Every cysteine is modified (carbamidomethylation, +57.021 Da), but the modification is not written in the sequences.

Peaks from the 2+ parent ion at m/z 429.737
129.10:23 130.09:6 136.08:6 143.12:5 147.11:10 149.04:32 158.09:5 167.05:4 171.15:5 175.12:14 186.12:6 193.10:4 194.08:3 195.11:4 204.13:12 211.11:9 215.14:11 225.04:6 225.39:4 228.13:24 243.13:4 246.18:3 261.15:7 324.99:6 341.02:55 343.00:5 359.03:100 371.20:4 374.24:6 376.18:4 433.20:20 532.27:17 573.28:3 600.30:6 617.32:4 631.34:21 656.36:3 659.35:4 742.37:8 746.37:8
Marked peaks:
129.10 y1-H2O
130.09 y1-NH3
147.11 y1
186.12 y2-H2O
204.13 y2
211.11 b2-NH3
228.13 b2
371.20 y8-H2O 2+
376.18 y4
433.20 y5
532.27 y6
631.34 y7
742.37 y8-NH3
Top candidate: VQVVGGDGK (prob. 99%)
Mods: none
Formula: C36H63N11O13
Calculated monoisotopic mass: 857.4607 Da
Bond coverage: 6 of 8
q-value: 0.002
From protein: At1g07750/F24B9_13 (At1g07750, Q9LQQ3)
Measured neutral mass: 857.459 Da

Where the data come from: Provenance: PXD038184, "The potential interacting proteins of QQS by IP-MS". This sample is of Arabidopsis thaliana origin. The sample: material: anthers; time: flower stage 12-15; extract: immunoprecipitate. The sample was digested using trypsin. Acquisition details: instrument LTQ, fragmentation HCD.